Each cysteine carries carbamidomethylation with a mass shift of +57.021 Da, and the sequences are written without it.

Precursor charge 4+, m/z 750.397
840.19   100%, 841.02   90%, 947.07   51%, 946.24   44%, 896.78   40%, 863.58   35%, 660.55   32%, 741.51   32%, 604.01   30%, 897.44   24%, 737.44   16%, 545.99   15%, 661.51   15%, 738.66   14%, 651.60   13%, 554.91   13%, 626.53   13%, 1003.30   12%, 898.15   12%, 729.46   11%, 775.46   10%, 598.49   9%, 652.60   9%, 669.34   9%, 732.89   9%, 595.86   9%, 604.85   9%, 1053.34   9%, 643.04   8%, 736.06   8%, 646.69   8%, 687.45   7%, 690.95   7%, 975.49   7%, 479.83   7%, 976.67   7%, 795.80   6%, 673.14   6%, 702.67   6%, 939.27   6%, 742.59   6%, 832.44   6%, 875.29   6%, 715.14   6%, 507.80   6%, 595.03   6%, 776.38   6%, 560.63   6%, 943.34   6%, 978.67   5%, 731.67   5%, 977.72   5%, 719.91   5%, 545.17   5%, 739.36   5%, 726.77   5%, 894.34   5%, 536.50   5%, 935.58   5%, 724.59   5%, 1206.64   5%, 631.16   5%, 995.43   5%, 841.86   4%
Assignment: HIAELAGN[+0.9840]STLVLPVPAFNVINGGSHAGNK, 0.35 or HIAELAGNSTLVLPVPAFNVIN[+0.9840]GGSHAGNK, 0.15 or HIAELAGNSTLVLPVPAFN[+0.9840]VINGGSHAGNK, 0.10 or none of these, 0.40
Neutral mass: 2997.559 Da
Matched peaks for the leading candidate:
840.19   100% "y17^2", 841.02   90% "n/a", 947.07   51% "n/a", 946.24   44% "y19^2", 896.78   40% "y18^2", 863.58   35% "n/a", 660.55   32% "n/a", 741.51   32% "n/a", 604.01   30% "n/a", 897.44   24% "n/a", 737.44   16% "n/a", 545.99   15% "n/a", 661.51   15% "n/a", 738.66   14% "n/a", 651.60   13% "n/a", 554.91   13% "b11^2", 626.53   13% "n/a", 1003.30   12% "n/a", 898.15   12% "n/a", 729.46   11% "n/a", 775.46   10% "n/a", 598.49   9% "n/a", 652.60   9% "n/a", 669.34   9% "n/a", 732.89   9% "y15-H2O^2", 595.86   9% "n/a", 604.85   9% "n/a", 1053.34   9% "y21^2 or y11", 643.04   8% "n/a", 736.06   8% "n/a", 646.69   8% "n/a", 687.45   7% "n/a", 690.95   7% "n/a", 975.49   7% "n/a", 479.83   7% "n/a", 976.67   7% "n/a", 795.80   6% "n/a", 673.14   6% "n/a", 702.67   6% "n/a", 939.27   6% "n/a", 742.59   6% "n/a", 832.44   6% "n/a", 875.29   6% "n/a", 715.14   6% "n/a", 507.80   6% "n/a", 595.03   6% "n/a", 776.38   6% "n/a", 560.63   6% "n/a", 943.34   6% "n/a", 978.67   5% "n/a", 731.67   5% "n/a", 977.72   5% "n/a", 719.91   5% "n/a", 545.17   5% "n/a", 739.36   5% "n/a", 726.77   5% "n/a", 894.34   5% "b9", 536.50   5% "n/a", 935.58   5% "n/a", 724.59   5% "n/a", 1206.64   5% "n/a", 631.16   5% "n/a", 995.43   5% "b10", 841.86   4% "n/a"

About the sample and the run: Organism: Ceratopteris richardii. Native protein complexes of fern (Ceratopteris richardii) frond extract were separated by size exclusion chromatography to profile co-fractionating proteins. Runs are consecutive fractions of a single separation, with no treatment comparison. Digestion protease: trypsin. Spectra were acquired on Orbitrap Fusion. Fragment masses are of low resolution, good to about 0.5 m/z.